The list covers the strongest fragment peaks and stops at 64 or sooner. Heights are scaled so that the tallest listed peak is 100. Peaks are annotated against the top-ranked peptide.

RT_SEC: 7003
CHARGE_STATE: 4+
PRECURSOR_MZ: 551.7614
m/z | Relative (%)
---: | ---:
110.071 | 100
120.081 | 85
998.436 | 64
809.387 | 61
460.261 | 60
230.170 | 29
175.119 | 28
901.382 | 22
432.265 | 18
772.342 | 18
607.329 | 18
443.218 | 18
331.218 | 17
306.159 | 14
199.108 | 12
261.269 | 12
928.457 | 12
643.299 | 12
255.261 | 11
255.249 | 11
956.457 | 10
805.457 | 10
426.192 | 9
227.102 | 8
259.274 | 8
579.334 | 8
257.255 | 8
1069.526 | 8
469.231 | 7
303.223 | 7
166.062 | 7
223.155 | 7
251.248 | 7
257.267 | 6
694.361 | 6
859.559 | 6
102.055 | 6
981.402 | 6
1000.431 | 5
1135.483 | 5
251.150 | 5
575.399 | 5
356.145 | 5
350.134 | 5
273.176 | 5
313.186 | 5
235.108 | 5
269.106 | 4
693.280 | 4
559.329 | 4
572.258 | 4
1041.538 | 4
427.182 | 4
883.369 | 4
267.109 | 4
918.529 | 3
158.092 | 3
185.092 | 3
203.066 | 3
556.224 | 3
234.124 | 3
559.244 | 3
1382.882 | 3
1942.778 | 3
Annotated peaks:
102.055  imm E
110.071  imm H
120.081  imm F
158.092  y1-NH3
175.119  y1
199.108  internal PE-CO
203.066  internal SD
223.155  internal LH-CO
227.102  internal PE
230.170  whole tag
235.108  internal FS
251.150  internal LH
267.109  internal EH
269.106  internal HM
303.223  a1
306.159  y2
331.218  b1
350.134  internal FSD
356.145  internal PEE
426.192  y3-NH3
427.182  internal PEEA
432.265  a2
443.218  y3
460.261  b2
556.224  internal PEEAE
559.244  y9-H2O++
572.258  y4
579.334  a3
607.329  b3
643.299  y5
693.280  internal PEEAEH
694.361  b4
772.342  y6
809.387  b5
883.369  y7-H2O
901.382  y7
928.457  a6
956.457  b6
981.402  y8-NH3
998.436  y8
Possible identities: {"[+229.1629]-TEFSDFLHPEEAEHMR": "confident"}
Elemental formula: C94[13C]4H143N24[15N]O31S
Calculated mass: 2203.0207 Da
Precursor mass error: -1.9 ppm
Cleavages seen: 14 of 15
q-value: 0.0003
Protein match: Reticulocalbin-3 (MGAL_10B092212B, A0A8B6GTW9)
Observed mass: 2203.016 Da
Order not fixed by the main ion series: L7-H8

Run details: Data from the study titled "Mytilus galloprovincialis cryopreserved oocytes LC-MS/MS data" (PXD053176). The sample comes from Mytilus galloprovincialis. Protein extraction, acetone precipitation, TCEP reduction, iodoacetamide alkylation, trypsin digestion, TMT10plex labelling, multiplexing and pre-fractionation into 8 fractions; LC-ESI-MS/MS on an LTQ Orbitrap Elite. For digestion, trypsin was used. The peptides were measured on LTQ Orbitrap Elite.